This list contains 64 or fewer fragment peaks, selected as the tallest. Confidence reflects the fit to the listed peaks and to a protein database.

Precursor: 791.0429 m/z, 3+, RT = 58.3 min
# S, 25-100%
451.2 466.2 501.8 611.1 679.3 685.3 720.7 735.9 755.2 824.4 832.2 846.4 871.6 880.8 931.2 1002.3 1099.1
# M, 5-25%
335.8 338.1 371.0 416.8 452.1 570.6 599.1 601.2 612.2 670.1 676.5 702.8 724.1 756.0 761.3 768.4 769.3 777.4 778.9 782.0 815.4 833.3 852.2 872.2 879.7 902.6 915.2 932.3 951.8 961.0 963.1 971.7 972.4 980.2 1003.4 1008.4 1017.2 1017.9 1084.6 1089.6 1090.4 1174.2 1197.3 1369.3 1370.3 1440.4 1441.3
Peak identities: 338.1 y2 +YR; 451.2 y3 +L; 611.1 y4 +C(cam); 724.1 y5 +L; 852.2 y6 +Q; 980.2 y7 +Q; 570.6 y8^2 +C(cam); 1197.3 y9 +G; 599.1 y9^2; 1369.3 y11 +N(deam)G; 685.3 y11^2; 1440.4 y12 +A; 720.7 y12^2; 601.2 b4; 832.2 b6 +C(cam)A; 931.2 b7 +V; 466.2 b7^2; 1002.3 b8 +A; 1174.2 b10 +N(deam)G; 824.4 b14^2; 880.8 b15^2 +L; 961.0 b16^2 +C(cam); 1017.2 b17^2 +L; 1099.1 b18^2 +Y; 951.8 b16-H2O^2; 1008.4 b17-H2O^2; 501.8 b8^2 or b3; 761.3 b5 or y13-H2O^2; 452.1 y3 iso1; 612.2 y4 iso1; 833.3 b6 iso1; 932.3 b7 iso1; 1003.4 b8 iso1; 1370.3 y11 iso1; 1441.3 y12 iso1
Leading candidate: (tmt)-GTNVC(cam)AVAN(deam)GGC(cam)QQLC(cam)LYR
Assignment confidence: 95%
Calculated mass: 2370.1082 Da
From protein: Prolow-density lipoprotein receptor-related protein 1 (Lrp1, Q91ZX7)
Taxon: Mus musculus

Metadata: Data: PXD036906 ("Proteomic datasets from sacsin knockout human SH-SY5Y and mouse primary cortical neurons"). Taxonomy: Mus musculus. Cleavage enzyme: trypsin. Fragmented using CID. Fragment tolerance: 0.5 m/z.